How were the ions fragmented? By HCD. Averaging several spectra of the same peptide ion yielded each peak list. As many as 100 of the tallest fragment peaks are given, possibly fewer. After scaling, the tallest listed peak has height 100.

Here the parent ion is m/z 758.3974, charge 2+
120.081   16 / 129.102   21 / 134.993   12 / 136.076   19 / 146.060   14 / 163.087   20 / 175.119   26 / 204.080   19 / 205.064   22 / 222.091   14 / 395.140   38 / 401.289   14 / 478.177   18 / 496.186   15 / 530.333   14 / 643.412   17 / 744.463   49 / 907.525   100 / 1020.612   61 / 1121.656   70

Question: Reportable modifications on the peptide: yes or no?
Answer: Modified: yes (oxidation on M1 and oxidation to kynurenine on W3).

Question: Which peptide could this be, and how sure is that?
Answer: M(ox)GW(kyn)TLYTLELLR
Conf.: 99%
Other possibilities: nothing close

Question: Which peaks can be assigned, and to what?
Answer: 175.12 -> y(1), 401.29 -> y(3), 530.33 -> y(4), 643.41 -> y(5), 744.46 -> y(6), 907.53 -> y(7), 1020.61 -> y(8), 1121.66 -> y(9), 205.06 -> b(2), 395.14 -> b(3), 496.19 -> b(4), 478.18 -> b(4)-H2O, 136.08 -> imm(Y)

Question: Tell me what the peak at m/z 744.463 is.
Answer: m/z 744.463 represents y(6), namely the last 6 residues (TLELLR), charge 1+.

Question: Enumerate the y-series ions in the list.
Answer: y1, y3, y4, y5, y6, y7, y8 and y9.

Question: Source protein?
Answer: Anaerobic glycerol-3-phosphate dehydrogenase subunit C (glpC, P0A996), residues 304 to 315.